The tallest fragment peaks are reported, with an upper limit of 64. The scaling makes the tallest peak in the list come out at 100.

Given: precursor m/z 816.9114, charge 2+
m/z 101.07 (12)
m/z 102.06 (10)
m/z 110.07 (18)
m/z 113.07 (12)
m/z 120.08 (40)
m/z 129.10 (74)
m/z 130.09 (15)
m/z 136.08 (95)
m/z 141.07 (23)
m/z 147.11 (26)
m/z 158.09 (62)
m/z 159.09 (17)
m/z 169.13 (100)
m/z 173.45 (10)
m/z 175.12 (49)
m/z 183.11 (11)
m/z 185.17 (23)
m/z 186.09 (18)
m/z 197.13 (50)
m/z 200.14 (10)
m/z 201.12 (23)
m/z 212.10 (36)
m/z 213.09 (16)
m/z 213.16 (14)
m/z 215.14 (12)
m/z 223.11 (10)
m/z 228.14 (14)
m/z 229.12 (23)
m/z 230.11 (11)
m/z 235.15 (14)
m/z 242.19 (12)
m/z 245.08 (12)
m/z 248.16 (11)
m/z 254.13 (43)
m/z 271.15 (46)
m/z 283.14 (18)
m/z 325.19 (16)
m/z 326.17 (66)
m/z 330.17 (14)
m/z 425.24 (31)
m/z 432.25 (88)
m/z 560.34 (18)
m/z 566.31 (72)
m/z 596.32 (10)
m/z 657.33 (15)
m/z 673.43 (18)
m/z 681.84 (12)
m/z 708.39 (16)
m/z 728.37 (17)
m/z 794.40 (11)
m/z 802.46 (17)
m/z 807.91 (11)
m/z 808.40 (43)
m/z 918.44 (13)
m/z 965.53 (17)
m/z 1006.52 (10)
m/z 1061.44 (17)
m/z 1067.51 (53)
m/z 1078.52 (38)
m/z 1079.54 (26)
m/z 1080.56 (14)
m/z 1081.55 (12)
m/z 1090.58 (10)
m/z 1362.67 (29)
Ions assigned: 566.31 = y(4); 326.17 = internal-PVE; 158.09 = y(1)-NH3; 1067.51 = b(9); 175.12 = y(1); 271.15 = b(2); 254.13 = b(2)-NH3; 808.40 = parent-NH3++; 120.08 = immonium F; 1362.67 = y(11); 681.84 = y(11)++; 807.91 = parent-H2O++; 102.06 = immonium E; 596.32 = b(5)
Putative peptide: NRPVEENLDLFMR
Confidence: 90%
Modified residues: none; Elemental formula: C70H113N21O22S; Calculated monoisotopic mass: 1631.8090 Da; Error: -0.4 ppm; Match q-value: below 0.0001; Neutral mass: 1631.808 Da; Order not shown by the fragments: N1-R2, P3-E5, E6-D9, L10-M12
Likely co-fragmented peptide: NAPVEVYSYDEVNYELKPSTK, charge 3, m/z 815.73; its peaks: 147.11 = y(1); 186.09 = b(2); 248.16 = y(2); 283.14 = b(3); 432.25 = y(4); 560.34 = y(5); 673.43 = y(6); 802.46 = y(7); 965.53 = y(8)

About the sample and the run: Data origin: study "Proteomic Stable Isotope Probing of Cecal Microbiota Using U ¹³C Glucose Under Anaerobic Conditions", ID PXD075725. Sample details: organism: mouse cecal microbiota; treatment: 100% U-13C glucose labelling; medium: deoxygenated M9 medium with 0.3 g/L sodium thioglycolate; setting: anaerobic incubation. The digesting enzyme was trypsin. Instrument: Orbitrap Fusion Lumos (fragmentation by HCD).